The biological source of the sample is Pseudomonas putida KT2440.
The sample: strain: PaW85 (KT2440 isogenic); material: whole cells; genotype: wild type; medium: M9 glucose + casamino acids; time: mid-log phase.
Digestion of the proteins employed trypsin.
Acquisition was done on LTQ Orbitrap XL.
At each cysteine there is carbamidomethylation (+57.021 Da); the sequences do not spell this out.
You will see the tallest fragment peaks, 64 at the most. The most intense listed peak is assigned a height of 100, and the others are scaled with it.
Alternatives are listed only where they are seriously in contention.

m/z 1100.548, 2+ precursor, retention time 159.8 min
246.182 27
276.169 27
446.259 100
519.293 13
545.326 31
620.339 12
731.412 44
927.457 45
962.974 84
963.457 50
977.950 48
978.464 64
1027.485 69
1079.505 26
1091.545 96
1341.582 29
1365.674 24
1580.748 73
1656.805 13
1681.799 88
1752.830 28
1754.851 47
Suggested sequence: FKATATSQEDFDKWVAEVK - 99%
Theoretical neutral mass: 2199.0848 Da | Matched intensity: 88% | Bonds covered: 13 of 18 | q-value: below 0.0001 | Order not shown by the fragments: F1-K2, S7-Q8, E9-D10, F11-D12, A16-E17
Marked peaks:
246.182,y2
276.169,b2
446.259,y4
519.293,b5
545.326,y5
620.339,b6
731.412,y6
927.457,y16^2+
962.974,y17^2+
977.950,b17^2+
1027.485,b18^2+
1079.505,b10
1091.545,precursor-H2O^2+
1341.582,b12
1365.674,y11
1580.748,y13
1681.799,y14
1752.830,y15
1754.851,b15